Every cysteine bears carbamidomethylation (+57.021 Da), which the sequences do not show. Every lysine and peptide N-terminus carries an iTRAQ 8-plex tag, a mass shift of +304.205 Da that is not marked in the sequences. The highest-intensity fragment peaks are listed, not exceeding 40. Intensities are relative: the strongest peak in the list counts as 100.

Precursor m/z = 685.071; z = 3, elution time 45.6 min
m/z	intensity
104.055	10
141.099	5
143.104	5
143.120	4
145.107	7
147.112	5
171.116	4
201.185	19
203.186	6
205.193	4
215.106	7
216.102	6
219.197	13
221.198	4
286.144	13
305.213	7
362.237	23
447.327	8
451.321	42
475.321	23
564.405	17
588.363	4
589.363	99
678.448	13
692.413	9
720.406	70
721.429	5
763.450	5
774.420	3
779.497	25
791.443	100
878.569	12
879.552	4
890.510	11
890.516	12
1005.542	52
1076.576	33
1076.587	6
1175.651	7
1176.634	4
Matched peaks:
- 451.321: y1
- 564.405: y2
- 678.448: y3
- 779.497: y4
- 878.569: y5
- 362.237: b1
- 475.321: b2
- 589.363: b3
- 720.406: b4
- 791.443: b5
- 890.510: b6
- 1005.542: b7
- 1076.576: b8
- 1175.651: b9
- 774.420: b5-NH3
- 447.327: a2
- 692.413: a4
- 763.450: a5
- 143.120: int(AV-CO)
- 171.116: int(AV)
- 286.144: int(AVD)
- 104.055: imm M
- 305.213: whole tag
Top candidate: GINMAVDAVVTNLK, 99%
Mods: only the fixed ones | Calculated mass: 2052.1863 Da | Matched intensity: 83% | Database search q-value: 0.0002 | Measured neutral mass: 2052.191 Da

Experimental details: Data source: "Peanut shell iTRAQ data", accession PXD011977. The sample was obtained from Arachis hypogaea. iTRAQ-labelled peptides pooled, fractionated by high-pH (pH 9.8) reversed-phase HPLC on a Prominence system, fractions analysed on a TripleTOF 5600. Sample details: run type: fraction series; material: shell; extract: high-pH reversed-phase peptide fraction; itraq channels: mixed treatment conditions. Proteolysis: trypsin. The peptides were measured on TripleTOF 5600.